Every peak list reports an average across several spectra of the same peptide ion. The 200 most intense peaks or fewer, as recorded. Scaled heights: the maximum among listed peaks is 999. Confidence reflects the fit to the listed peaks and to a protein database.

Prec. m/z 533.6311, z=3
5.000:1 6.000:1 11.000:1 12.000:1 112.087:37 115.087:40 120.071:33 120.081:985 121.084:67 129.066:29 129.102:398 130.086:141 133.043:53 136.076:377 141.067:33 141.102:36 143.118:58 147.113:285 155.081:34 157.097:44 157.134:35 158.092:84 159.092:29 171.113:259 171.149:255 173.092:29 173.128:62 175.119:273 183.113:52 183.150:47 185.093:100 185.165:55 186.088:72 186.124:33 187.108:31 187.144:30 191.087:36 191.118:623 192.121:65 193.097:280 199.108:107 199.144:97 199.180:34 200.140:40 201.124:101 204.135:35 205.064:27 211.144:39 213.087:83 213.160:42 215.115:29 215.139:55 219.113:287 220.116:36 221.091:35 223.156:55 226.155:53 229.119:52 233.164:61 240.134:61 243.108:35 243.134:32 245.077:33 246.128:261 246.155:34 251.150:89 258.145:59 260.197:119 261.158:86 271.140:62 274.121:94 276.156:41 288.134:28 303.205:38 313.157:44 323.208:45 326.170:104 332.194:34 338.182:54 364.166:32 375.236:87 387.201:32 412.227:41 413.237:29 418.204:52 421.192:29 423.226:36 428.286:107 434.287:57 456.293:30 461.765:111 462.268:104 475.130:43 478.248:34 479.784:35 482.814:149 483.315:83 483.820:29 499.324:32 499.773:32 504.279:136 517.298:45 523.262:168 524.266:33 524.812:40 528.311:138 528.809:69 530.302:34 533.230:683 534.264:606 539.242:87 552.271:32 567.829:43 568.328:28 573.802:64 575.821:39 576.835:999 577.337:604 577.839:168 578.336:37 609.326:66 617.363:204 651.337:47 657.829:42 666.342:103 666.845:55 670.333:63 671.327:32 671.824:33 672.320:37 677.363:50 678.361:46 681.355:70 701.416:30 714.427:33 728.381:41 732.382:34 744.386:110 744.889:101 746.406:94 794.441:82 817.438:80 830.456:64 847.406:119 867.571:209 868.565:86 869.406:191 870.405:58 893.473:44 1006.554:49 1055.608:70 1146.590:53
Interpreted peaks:
m/z 147.113: y1 +K
m/z 260.197: y2 +L
m/z 428.286: y4 +PA
m/z 499.324: y5 +A
m/z 701.416: y7 +TT
m/z 830.456: y8 +E
m/z 479.784: y9++ +K
m/z 1055.608: y10 +P
m/z 528.311: y10++
m/z 576.835: y11++ +P
m/z 219.113: b2 +AF
m/z 332.194: b3 +L
m/z 129.102: y1-H2O
m/z 130.086: y1-NH3
m/z 567.829: y11-H2O++
m/z 191.118: a2
m/z 240.134: int APA
m/z 323.208: int PPK
m/z 326.170: int LDP
m/z 423.226: int LDPP
m/z 120.081: Imm-F
m/z 121.084: Imm-F isotope
m/z 192.121: a2 isotope
m/z 220.116: b2 isotope
m/z 528.809: y10++ isotope
m/z 568.328: y11-H2O++ isotope
m/z 577.337: y11++ isotope
m/z 577.839: y11++ 2nd isotope
m/z 578.336: y11++ 3rd isotope
Assignment: AFLDPPKETTAPALK
Probability: 99%
Theoretical neutral mass: 1597.8716 Da
Share of listed intensity explained: 37%
Cleavages seen: 11 of 14
From protein: Magnesium-transporting ATPase, P-type 1 (mgtA, P0ABB8)
Residues: 542-556

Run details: Biological source: Escherichia coli. Fragmented by HCD.